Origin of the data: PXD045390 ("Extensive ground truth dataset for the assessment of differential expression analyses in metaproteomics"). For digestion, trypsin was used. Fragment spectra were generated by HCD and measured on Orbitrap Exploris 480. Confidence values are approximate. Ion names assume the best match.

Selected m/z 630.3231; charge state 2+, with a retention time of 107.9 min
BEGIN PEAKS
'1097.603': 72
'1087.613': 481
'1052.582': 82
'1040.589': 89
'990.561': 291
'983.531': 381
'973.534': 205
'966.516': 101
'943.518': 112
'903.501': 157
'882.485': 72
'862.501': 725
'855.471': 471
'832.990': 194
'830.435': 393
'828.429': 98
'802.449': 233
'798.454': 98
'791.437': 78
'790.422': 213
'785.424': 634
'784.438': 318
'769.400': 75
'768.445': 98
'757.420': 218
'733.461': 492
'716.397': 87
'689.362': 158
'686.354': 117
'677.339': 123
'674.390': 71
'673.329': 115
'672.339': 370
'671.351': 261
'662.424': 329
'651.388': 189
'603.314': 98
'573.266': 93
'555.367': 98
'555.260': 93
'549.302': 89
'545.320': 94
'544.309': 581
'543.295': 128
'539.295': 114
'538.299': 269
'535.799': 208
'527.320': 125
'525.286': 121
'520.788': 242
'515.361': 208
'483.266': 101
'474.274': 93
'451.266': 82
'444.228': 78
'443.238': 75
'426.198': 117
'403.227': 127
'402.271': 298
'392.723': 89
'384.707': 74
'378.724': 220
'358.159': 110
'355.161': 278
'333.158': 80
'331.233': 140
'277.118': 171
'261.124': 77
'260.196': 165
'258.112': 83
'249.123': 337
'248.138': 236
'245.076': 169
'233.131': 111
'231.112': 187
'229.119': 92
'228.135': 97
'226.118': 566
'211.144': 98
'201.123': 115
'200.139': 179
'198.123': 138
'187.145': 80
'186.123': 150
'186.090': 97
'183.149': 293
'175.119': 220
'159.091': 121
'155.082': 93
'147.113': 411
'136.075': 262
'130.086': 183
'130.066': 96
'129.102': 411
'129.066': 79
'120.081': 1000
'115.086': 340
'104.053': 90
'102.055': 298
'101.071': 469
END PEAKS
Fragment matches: 101.071 = Imm-Q, 102.055 = Imm-E, 120.081 = Imm-F, 136.075 = Imm-Y, 175.119 = y1, 249.123 = a2, 277.118 = b2, 451.266 = y3, 483.266 = y8-H2O 2+, 538.299 = y4, 651.388 = y5, 798.454 = y6, 855.471 = y7, 983.531 = y8
Matches: {"FEQGFLSYLR": "99%"}
Elemental formula: C60H86N14O16; Monoisotopic mass: 1258.6346 Da; Precursor error: -2.4 ppm; Share of listed intensity explained: 21%; Order taken from the database: F1-E2, Y8-L9
Probably co-isolated: QFGKVEIPQEAFIAALK/3 at m/z 630.36, with 147.113 = y1, 260.196 = y2, 331.233 = y3, 333.158 = b3, 402.271 = y4, 662.424 = y6, 689.362 = b6, 733.461 = y7, 802.449 = b7, 862.501 = y8, 990.561 = y9, 1087.613 = y10